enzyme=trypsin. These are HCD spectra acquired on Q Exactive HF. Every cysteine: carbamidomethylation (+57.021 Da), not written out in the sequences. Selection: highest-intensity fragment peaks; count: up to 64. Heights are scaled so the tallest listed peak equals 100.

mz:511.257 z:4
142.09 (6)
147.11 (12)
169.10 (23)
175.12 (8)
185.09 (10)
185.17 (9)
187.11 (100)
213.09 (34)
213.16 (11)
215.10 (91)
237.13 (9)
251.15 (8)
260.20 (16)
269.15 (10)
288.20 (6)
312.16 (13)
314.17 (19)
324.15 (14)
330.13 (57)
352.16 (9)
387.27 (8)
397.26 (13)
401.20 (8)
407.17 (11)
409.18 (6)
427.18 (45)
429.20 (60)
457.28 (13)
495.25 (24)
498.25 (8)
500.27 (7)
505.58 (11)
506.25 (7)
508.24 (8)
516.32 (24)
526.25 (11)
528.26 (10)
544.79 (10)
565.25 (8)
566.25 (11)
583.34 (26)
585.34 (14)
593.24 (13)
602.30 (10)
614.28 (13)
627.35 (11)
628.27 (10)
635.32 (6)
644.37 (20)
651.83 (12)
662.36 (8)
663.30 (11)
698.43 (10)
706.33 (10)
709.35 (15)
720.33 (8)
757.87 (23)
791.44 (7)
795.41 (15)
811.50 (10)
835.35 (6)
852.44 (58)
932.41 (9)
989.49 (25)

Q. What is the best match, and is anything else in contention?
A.
1. VDVDVPDVDVHGPDWHLK [high, 99%]

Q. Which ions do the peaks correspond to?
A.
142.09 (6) ?
147.11 (12) y1
169.10 (23) ?
175.12 (8) ?
185.09 (10) internal PD-CO
185.17 (9) ?
187.11 (100) a2
213.09 (34) internal PD
213.16 (11) ?
215.10 (91) b2
237.13 (9) internal VH
251.15 (8) internal HL
260.20 (16) y2
269.15 (10) ?
288.20 (6) ?
312.16 (13) internal DVP
314.17 (19) b3
324.15 (14) internal WH
330.13 (57) internal DVD
352.16 (9) internal DVH
387.27 (8) ?
397.26 (13) y3
401.20 (8) a4
407.17 (11) internal HGPD
409.18 (6) ?
427.18 (45) internal DVPD
429.20 (60) b4
457.28 (13) ?
495.25 (24) y8++
498.25 (8) ?
500.27 (7) a5
505.58 (11) y13+++
506.25 (7) ?
508.24 (8) ?
516.32 (24) ?
526.25 (11) internal PDVDV
528.26 (10) b5
544.79 (10) y9++
565.25 (8) ?
566.25 (11) ?
583.34 (26) y4
585.34 (14) ?
593.24 (13) ?
602.30 (10) y10++
614.28 (13) ?
627.35 (11) ?
628.27 (10) ?
635.32 (6) ?
644.37 (20) ?
651.83 (12) y11++
662.36 (8) ?
663.30 (11) ?
698.43 (10) ?
706.33 (10) ?
709.35 (15) y12++
720.33 (8) ?
757.87 (23) y13++
791.44 (7) ?
795.41 (15) y6
811.50 (10) ?
835.35 (6) ?
852.44 (58) y7
932.41 (9) ?
989.49 (25) y8

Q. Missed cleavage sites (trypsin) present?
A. It has none.